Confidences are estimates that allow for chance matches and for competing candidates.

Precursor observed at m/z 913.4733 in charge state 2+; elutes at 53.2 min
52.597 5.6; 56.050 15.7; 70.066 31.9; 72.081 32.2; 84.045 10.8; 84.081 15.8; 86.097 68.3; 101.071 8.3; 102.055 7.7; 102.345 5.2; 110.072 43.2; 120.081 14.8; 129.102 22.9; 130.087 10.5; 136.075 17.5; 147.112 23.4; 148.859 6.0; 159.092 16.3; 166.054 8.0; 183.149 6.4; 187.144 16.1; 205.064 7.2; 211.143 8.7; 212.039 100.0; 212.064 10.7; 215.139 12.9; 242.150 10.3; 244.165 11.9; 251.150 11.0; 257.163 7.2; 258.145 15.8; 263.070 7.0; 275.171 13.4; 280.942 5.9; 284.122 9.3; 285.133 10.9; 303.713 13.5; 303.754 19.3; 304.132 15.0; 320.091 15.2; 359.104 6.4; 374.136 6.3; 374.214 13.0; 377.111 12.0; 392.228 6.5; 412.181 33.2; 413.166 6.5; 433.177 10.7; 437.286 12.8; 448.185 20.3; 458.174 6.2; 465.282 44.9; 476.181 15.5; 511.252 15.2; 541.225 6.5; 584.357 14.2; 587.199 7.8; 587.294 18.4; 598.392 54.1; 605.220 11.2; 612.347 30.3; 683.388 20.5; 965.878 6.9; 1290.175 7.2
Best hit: GDM[+15.9949]GVEIPAENVPLIQK
Confidence: probable, 90%
Modified residues: oxidation on M3; Formula: C79H132N20O27S; Mass error: +1.6 ppm; Bonds covered: 7 of 16; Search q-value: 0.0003; From protein: Pyruvate kinase (FTRO_0020520, A0A3F3GXP2); Taxon: Fructobacillus tropaeoli; Observed mass: 1824.932 Da
Fragment ions: 86.097 is imm L/I; 598.392 is y5; 412.181 is b5-CH4SO; 72.081 is imm V; 70.066 is imm P; 147.112 is y1; 129.102 is y1-H2O; 448.185 is a5; 84.081 is imm K-NH3; 258.145 is y2-NH3; 476.181 is b5; 320.091 is b3; 511.252 is internal PAENV; 304.132 is internal M[+15.9949]GV; 275.171 is y2; 377.111 is b4; 605.220 is b6; 84.045 is imm E-H2O; 433.177 is internal M[+15.9949]GVE; 130.087 is y1-NH3; 101.071 is imm Q; 102.055 is imm E; 257.163 is y2-H2O; 541.225 is b6-CH4SO; 359.104 is b4-H2O; 458.174 is b5-H2O

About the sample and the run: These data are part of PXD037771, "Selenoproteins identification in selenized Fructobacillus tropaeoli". The origin of the sample is Fructobacillus tropaeoli. Sample conditions: strain: CRL 2034; material: cell-free extract; medium: MRSf; time: 24 h growth; extract: size-exclusion chromatography selenium peak fraction, trypsin digest. Protein digestion was performed with trypsin. Data were collected with HCD fragmentation on Q Exactive HF.